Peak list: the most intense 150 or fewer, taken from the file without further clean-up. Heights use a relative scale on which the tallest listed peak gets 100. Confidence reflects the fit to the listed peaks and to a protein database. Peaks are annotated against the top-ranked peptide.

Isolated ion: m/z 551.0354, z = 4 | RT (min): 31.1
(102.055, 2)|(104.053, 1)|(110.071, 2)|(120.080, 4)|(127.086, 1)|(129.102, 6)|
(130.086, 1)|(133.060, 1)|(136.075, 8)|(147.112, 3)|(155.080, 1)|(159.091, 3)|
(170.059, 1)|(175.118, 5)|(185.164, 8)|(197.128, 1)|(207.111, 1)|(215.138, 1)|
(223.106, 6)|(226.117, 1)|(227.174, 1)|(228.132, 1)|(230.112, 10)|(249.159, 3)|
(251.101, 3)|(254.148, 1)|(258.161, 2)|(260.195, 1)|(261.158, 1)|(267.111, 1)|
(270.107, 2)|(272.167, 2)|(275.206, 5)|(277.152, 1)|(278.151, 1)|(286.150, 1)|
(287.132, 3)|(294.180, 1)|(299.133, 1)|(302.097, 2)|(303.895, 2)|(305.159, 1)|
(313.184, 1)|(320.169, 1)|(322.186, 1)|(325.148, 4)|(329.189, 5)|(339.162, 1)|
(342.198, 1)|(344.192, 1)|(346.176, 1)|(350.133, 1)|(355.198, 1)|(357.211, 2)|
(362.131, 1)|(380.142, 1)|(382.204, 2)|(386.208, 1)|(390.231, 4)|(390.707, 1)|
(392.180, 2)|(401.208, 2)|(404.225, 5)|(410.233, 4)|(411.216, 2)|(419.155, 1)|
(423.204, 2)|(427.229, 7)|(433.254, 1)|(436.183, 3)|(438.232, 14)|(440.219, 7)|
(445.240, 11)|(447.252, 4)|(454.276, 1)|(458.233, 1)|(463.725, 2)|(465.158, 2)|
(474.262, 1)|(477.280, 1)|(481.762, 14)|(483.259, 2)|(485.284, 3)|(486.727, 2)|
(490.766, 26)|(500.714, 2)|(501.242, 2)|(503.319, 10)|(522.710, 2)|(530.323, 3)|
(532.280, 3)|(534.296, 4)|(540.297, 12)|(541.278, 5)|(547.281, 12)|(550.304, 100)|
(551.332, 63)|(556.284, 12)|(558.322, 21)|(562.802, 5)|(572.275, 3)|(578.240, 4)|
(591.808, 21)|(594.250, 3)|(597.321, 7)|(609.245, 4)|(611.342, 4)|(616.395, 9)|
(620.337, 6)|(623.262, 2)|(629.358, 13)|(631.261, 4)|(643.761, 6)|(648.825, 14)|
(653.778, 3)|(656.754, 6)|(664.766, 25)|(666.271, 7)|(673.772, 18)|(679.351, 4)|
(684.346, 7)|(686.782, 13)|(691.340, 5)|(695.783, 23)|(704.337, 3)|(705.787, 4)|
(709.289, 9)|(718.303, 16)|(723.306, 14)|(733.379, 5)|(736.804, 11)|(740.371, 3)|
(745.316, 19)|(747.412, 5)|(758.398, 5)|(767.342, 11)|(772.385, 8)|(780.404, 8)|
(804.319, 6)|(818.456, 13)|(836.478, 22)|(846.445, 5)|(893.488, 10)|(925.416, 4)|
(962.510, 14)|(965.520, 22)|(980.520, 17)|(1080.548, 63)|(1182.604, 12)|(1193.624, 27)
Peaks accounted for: {"147.112": "y1 +K", "275.206": "y2 +K", "390.231": "y3 +D", "503.319": "y4 +L", "616.395": "y5 +I", "836.478": "y7 +GY", "965.520": "y8 +E", "483.259": "y8^2", "1080.548": "y9 +D", "1193.624": "y10 +L", "597.321": "y10^2", "344.192": "b4", "445.240": "b5 +T", "558.322": "b6 +L", "629.358": "b7 +A", "758.398": "b8 +E", "129.102": "y1-H2O", "130.086": "y1-NH3", "410.233": "y7-NH3^2", "474.262": "y8-H2O^2", "427.229": "b5-H2O", "611.342": "b7-H2O", "530.323": "a6", "302.097": "int(DEG)", "342.198": "int(ILD)", "350.133": "int(EGY)", "357.211": "int(LDK)", "362.131": "int(ESY-H2O)", "380.142": "int(ESY)", "392.180": "int(YLD)", "465.158": "int(DEGY)", "102.055": "immonium E", "136.075": "immonium Y"}
Assignment: KTGGTLAESYLDEGYILDKK - 99%
Modified residues: none
Monoisotopic mass: 2200.1263 Da
Error: -6.3 ppm
Share of listed intensity explained: 26%
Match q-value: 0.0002
Protein: CCT-beta (PPAR00522_LOCUS9450, A0A7S0UYV1)
Location: 204-223
Observed mass: 2200.112 Da

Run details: Species: Polytomella sp. SAG 198.80. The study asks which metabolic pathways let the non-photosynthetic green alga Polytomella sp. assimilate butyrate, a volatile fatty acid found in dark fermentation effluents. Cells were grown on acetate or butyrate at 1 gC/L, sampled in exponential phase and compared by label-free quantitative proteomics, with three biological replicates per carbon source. Conditions of this sample: strain: SAG 198.80; material: cells; medium: HAP medium with acetate (1 gC/L); time: exponential growth phase. The digesting enzyme was trypsin. Measurements were performed with Q Exactive HF as the instrument.